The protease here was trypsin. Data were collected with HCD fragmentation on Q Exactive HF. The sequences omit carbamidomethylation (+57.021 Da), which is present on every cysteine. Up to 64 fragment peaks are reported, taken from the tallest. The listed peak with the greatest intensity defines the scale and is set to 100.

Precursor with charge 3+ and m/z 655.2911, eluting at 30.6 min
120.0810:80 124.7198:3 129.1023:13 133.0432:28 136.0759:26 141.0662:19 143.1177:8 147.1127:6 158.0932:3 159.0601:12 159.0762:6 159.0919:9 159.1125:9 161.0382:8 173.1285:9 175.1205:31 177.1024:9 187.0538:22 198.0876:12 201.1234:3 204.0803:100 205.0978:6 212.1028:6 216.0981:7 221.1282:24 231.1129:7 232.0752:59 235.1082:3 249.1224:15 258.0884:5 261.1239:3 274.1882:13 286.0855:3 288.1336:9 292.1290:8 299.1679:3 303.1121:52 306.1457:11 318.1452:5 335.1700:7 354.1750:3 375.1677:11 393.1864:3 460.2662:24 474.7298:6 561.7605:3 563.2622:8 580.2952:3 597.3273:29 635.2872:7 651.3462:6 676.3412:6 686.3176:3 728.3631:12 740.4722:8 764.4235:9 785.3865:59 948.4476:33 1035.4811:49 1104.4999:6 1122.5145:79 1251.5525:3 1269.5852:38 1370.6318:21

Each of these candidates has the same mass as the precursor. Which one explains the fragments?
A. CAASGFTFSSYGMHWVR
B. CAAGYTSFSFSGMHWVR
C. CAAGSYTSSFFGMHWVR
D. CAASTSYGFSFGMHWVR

Pick A, CAASGFTFSSYGMHWVR. How many b and y ions does each candidate match? 17 for A, 9 for B, 9 for C and 9 for D.

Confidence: high, 99%
Fragment matches:
- 175.1205: y1 +R
- 274.1882: y2 +V
- 460.2662: y3 +W
- 597.3273: y4 +H
- 299.1679: y4^2
- 728.3631: y5 +M
- 785.3865: y6 +G
- 948.4476: y7 +Y
- 474.7298: y7^2
- 1035.4811: y8 +S
- 1122.5145: y9 +S
- 561.7605: y9^2
- 1269.5852: y10 +F
- 635.2872: y10^2
- 1370.6318: y11 +T
- 232.0752: b2 +CA
- 303.1121: b3 +A
- 158.0932: y1-NH3
- 580.2952: y4-NH3
- 1104.4999: y9-H2O
- 133.0432: a1
- 204.0803: a2
- 141.0662: int AS-H2O
- 159.0762: int AS
- 177.1024: int GF-CO
- 198.0876: int ASG-H2O
- 205.0978: int GF
- 216.0981: int ASG
- 221.1282: int FT-CO
- 231.1129: int FT-H2O
- 235.1082: int FS
- 249.1224: int FT
- 288.1336: int GFT-H2O
- 292.1290: int SGF
- 306.1457: int GFT
- 120.0810: immonium F
- 136.0759: immonium Y
- 159.0919: immonium W